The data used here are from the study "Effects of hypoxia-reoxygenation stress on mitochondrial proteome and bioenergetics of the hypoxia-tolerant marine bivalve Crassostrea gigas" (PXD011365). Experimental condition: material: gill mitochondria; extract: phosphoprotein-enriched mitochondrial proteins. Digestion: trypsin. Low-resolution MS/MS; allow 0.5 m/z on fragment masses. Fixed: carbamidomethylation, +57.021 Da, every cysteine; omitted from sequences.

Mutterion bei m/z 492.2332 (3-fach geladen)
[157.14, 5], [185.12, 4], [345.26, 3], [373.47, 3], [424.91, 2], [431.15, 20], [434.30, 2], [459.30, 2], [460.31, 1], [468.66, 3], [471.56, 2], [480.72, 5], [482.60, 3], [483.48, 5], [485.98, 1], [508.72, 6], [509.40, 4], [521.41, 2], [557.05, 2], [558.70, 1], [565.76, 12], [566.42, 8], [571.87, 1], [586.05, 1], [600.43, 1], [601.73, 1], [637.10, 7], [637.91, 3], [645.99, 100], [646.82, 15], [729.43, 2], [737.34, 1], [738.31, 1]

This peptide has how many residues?
13 residues in total.

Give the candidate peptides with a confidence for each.
AICNPGHYQTGTR
How sure: 99%

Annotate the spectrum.
185.12	b2
345.26	b3
431.15	y11^3+ or a4
434.30	y4
508.72	y9^2+
565.76	y10^2+
645.99	y11^2+

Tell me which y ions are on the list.
y4, y9, y10 and y11.

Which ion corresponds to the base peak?
Ion y11^2+ is the peak at m/z 645.99: the last 11 residues (CNPGHYQTGTR), charge 2+.

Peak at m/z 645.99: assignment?
Identity of m/z 645.99: y11^2+ - the last 11 residues (CNPGHYQTGTR), charge 2+.

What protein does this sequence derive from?
Fibropellin-1 (A0A8W8JHD7), residues 3048 to 3060; the same sequence is also encoded elsewhere (other genes: 1).